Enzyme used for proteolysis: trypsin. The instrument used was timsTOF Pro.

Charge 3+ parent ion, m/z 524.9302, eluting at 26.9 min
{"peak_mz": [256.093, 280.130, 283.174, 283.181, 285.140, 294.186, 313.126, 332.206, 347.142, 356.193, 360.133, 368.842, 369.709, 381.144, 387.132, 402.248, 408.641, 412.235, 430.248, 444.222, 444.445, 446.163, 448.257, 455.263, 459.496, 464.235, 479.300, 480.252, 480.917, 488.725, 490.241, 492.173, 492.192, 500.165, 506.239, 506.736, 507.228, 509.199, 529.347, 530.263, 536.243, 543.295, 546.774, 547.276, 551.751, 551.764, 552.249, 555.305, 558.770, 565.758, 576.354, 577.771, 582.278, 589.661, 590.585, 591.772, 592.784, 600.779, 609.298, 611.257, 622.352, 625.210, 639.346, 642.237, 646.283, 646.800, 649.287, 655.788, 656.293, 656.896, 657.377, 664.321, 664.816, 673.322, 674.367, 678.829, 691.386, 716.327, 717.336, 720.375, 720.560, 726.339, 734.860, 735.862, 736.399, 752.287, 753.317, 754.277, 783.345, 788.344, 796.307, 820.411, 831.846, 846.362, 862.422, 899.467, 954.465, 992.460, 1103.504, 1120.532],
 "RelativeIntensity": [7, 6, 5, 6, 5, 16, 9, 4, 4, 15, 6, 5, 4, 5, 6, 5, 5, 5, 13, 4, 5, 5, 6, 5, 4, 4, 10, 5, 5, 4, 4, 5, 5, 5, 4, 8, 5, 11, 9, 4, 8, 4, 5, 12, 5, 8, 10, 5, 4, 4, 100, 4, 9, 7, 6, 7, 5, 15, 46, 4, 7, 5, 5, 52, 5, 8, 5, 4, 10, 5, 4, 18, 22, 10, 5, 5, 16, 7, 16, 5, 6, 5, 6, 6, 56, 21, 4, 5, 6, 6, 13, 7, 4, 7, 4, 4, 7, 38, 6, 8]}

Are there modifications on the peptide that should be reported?
None to report.

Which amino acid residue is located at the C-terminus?
Residue: lysine (K).

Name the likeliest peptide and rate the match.
NLQPQGDEDPGKFK - 99%

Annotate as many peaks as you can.
576.35 → y5+
642.24 → PQGDED internal
609.30 → y11++
992.46 → y9+
664.82 → y12-NH3++
664.32 → y12-H2O++
691.39 → y6+
294.19 → y2+
356.19 → b3+
600.78 → y11-NH3++
430.25 → PGKF internal
479.30 → y4+
673.32 → y12++
552.25 → y10-NH3++
551.76 → y10-H2O++
1120.53 → y10+
820.41 → y7+
1103.50 → y10-NH3+

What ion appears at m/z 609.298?
The ion observed at m/z 609.298 is y11++. It represents the last 11 residues (PQGDEDPGKFK), charge 2+.

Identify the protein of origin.
TBC1 domain family member 9B (TBC1D9B, Q66K14), residues 125 to 138.

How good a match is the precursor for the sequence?
m/z (calc) = 524.9266; error = +6.8 ppm.

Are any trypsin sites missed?
The chain stayed uncut after K12, which makes 1.